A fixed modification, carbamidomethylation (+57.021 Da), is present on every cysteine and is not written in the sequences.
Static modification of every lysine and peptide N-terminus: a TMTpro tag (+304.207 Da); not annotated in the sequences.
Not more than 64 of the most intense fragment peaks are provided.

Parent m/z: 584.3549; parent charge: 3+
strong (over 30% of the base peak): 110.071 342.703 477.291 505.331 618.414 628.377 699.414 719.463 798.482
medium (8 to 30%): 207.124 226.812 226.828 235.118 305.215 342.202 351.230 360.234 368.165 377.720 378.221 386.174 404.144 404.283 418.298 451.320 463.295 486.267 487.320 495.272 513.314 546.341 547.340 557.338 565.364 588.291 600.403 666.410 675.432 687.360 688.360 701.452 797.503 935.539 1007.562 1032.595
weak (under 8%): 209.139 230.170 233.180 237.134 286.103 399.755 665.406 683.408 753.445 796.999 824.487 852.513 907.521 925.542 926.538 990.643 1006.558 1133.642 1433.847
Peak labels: [(557.338, "y5"), (628.377, "y6"), (699.414, "y7"), (798.482, "y8"), (935.539, "y9"), (1032.595, "y10"), (1133.642, "y11"), (404.283, "b1"), (505.331, "b2"), (618.414, "b3"), (719.463, "b4"), (477.291, "b6^2"), (487.320, "b2-H2O"), (600.403, "b3-H2O"), (701.452, "b4-H2O"), (207.124, "int(PH-CO)"), (209.139, "int(HV-CO)"), (235.118, "int(PH)"), (237.134, "int(HV)"), (110.071, "Imm-H"), (305.215, "cleaved tag")]
Candidate peptides: {"VTITPHVAAITRPA": "99%"}
Mods: only the fixed ones
Precursor neutral mass: 1750.043 Da
Peptide ends: one end was not made by the enzyme

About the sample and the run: Cleaved with trypsin. Instrument | Orbitrap Fusion Lumos.